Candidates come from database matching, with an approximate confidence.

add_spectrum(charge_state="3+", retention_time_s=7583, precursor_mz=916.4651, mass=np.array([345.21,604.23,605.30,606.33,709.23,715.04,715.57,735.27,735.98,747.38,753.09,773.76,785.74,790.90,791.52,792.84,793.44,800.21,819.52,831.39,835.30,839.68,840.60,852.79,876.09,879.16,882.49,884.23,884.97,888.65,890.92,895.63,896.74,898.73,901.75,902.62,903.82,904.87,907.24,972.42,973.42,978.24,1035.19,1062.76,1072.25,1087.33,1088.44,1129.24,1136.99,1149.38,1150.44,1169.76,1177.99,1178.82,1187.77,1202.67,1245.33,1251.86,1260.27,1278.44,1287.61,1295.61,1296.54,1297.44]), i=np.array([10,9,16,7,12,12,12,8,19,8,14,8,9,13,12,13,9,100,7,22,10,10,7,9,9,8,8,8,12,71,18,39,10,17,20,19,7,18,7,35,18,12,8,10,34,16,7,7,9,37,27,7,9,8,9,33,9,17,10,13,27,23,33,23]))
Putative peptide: [TMT6plex]-DMTSEQLDEILRDHTEIVFAR
Assignment confidence: almost certain
Molecular formula: C115[13C]4H192N31[15N]O40S | Precursor error: -2.3 ppm | Explained intensity: 45% | Backbone bonds with an ion: 11 of 20 | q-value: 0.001 | Source protein: Sodium/potassium-transporting ATPase subunit alpha-2 (Atp1a2, Q6PIE5) | Taxon: Mus musculus
Labelled peaks: {"605.30": "y5", "835.30": "y7", "972.42": "y8", "1087.33": "y9", "735.27": "y12(2+)", "800.21": "y13(2+)", "978.24": "y16(2+)", "1136.99": "y19(2+)", "345.21": "b1", "793.44": "b5", "1149.38": "b8", "1278.44": "b9", "888.65": "b13(2+)", "1072.25": "b16(2+)", "715.04": "b16(3+)", "1177.99": "b18(2+)", "785.74": "b18(3+)", "1251.86": "b19(2+)", "606.33": "y5 iso1", "973.42": "y8 iso1", "1088.44": "y9 iso1", "1150.44": "b8 iso1"}

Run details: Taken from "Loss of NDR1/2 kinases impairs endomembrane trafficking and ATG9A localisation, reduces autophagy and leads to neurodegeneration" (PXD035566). Sample organism: Mus musculus. The digesting enzyme was trypsin. Fragmentation by CID; spectra measured on Orbitrap Eclipse. Fragment masses are of low resolution, good to about 0.5 m/z.